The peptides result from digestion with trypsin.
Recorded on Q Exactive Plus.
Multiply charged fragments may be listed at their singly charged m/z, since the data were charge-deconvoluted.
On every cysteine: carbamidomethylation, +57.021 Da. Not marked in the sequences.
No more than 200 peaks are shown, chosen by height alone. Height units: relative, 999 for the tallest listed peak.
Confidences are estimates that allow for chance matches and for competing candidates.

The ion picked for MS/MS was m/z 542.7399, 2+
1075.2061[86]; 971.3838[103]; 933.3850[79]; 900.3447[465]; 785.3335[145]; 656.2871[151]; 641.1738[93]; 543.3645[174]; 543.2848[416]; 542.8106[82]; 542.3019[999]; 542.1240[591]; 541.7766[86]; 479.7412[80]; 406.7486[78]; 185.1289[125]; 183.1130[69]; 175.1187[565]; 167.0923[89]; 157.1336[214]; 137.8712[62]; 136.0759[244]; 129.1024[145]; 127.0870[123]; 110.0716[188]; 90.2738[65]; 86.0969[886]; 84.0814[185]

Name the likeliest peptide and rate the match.
LADEGCTYR
Confidence: confident
Competing matches: none in contention

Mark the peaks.
m/z 175.12: y1
m/z 656.29: y5
m/z 785.33: y6
m/z 900.34: y7
m/z 971.38: y8
m/z 185.13: b2
m/z 157.13: a2
m/z 86.10: imm(L/I)
m/z 136.08: imm(Y)

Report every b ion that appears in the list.
b2.

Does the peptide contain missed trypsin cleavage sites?
No site was missed.

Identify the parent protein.
HTH-type transcriptional regulator VqsM (vqsM, Q9I1P2), residues 260 to 268.